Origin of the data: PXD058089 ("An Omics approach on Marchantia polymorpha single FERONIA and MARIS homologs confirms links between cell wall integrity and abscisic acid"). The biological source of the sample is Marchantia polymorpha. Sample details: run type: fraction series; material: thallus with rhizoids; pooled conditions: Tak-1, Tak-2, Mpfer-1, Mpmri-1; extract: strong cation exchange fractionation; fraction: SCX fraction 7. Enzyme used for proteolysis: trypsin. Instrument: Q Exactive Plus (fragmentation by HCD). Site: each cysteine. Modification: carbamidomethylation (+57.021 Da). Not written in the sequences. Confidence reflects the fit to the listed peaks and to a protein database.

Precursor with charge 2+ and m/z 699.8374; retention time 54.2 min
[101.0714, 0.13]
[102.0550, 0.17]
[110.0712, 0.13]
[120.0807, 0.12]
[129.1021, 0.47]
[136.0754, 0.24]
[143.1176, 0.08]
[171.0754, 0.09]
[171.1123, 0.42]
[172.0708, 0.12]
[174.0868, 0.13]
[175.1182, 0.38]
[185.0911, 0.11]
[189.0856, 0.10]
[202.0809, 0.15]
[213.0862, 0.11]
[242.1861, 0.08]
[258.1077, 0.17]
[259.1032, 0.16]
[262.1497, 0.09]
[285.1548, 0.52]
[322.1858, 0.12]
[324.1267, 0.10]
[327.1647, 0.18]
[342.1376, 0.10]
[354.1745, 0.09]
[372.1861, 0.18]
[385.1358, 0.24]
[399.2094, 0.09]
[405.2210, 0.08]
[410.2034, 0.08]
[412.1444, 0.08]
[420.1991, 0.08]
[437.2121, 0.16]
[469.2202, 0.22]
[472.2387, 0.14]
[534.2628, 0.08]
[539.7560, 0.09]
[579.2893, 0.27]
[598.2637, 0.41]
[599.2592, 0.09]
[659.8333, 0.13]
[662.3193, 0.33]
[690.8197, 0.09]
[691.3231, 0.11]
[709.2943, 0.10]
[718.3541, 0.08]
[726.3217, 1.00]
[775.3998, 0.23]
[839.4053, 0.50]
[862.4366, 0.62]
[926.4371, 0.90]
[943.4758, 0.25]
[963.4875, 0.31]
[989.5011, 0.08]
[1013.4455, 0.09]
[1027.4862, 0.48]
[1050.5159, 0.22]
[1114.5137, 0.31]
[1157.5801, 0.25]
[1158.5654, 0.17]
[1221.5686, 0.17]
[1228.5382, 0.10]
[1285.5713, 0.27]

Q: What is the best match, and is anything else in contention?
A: IGNSTSIQEM(+15.99)FR
Chance of being right: 99%

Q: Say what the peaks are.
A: 101.0714 immonium Q, 102.0550 immonium E, 120.0807 immonium F, 143.1176 a2, 171.0754 ST-H2O internal, 171.1123 b2, 172.0708 GN internal, 174.0868 NS-CO internal, 175.1182 y1, 189.0856 ST internal, 202.0809 NS internal, 258.1077 QE internal, 259.1032 GNS internal, 285.1548 b3, 322.1858 y2, 354.1745 b4-H2O, 372.1861 b4, 405.2210 y3-CH4SO, 469.2202 y3, 534.2628 y4-CH4SO, 598.2637 y4, 662.3193 y5-CH4SO, 691.3231 precursor-NH3 2+, 709.2943 y5-NH3, 726.3217 y5, 839.4053 y6, 862.4366 y7-CH4SO, 926.4371 y7, 963.4875 y8-CH4SO, 1027.4862 y8, 1050.5159 y9-CH4SO, 1114.5137 y9, 1285.5713 y11

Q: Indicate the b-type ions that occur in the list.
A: b2, b3 and b4.

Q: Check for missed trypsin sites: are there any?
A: It has none.

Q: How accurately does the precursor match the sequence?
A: Compared with the calculated m/z (699.8377), the error amounts to -0.5 ppm.